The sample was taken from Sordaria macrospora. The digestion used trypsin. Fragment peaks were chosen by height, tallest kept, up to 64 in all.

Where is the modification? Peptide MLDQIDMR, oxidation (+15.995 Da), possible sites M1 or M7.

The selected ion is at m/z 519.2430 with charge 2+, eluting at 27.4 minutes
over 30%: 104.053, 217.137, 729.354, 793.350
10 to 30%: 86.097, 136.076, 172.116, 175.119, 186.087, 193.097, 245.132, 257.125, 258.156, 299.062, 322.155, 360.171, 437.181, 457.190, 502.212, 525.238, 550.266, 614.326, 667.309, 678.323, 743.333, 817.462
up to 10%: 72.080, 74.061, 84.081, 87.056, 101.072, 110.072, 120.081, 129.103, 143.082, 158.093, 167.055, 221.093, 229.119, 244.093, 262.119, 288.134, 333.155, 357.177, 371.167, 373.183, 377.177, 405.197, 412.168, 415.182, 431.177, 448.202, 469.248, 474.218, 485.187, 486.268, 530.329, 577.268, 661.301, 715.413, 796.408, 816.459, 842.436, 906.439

On the basis of b2 at 245.132, y2 at 322.155 and y6 at 793.350, the site that fits is M7, not M1. The site is M7, and the peptide is written MLDQIDM(+15.99)R.

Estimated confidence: confident, 99%
Matched peaks: immonium L/I at 86.097; immonium Q at 101.072; immonium M at 104.053; y1-NH3 at 158.093; y1 at 175.119; a2 at 217.137; int(LD) at 229.119; int(DQ) at 244.093; b2 at 245.132; y2-CH4SO at 258.156; y2 at 322.155; int(LDQ) at 357.177; y3-CH4SO at 373.183; y3 at 437.181; y4-CH4SO at 486.268; y4 at 550.266; y5-CH4SO at 614.326; y5-NH3 at 661.301; y5 at 678.323; y6-CH4SO at 729.354; y6 at 793.350; y7-CH4SO at 842.436; y7 at 906.439